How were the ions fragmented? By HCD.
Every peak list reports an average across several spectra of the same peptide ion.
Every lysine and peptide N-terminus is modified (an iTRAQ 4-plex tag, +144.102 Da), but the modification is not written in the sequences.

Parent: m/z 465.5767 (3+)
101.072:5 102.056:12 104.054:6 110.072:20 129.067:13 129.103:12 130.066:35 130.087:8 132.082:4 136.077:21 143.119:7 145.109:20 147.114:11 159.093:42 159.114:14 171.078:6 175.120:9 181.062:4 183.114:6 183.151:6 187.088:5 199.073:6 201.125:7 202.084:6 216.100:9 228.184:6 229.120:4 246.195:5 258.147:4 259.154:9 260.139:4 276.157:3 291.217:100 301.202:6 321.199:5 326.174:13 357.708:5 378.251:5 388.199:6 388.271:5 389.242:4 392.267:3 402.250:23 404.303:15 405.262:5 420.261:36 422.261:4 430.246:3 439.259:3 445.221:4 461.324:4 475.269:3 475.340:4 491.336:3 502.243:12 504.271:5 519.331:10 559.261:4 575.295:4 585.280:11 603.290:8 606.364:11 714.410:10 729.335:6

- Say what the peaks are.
  102.056 (Imm-E), 145.109 (cleaved tag), 159.093 (Imm-W), 201.125 (internal VE-28), 216.100 (internal GGT), 229.120 (internal VE), 259.154 (b1), 291.217 (y1), 388.199 (b2), 402.250 (y2-18), 420.261 (y2), 445.221 (b3), 502.243 (b4), 504.271 (y8^2+), 519.331 (y3), 575.295 (a5), 585.280 (b5-18), 603.290 (b5), 606.364 (y4)

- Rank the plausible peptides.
  NEGGTWSVEK
Posterior probability: 99%

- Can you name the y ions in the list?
  y1, y2, y3, y4 and y8.

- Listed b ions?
  b1, b2, b3, b4 and b5.

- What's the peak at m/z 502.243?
  m/z 502.243 corresponds to b4, i.e. the first 4 residues (NEGG), charge 1+.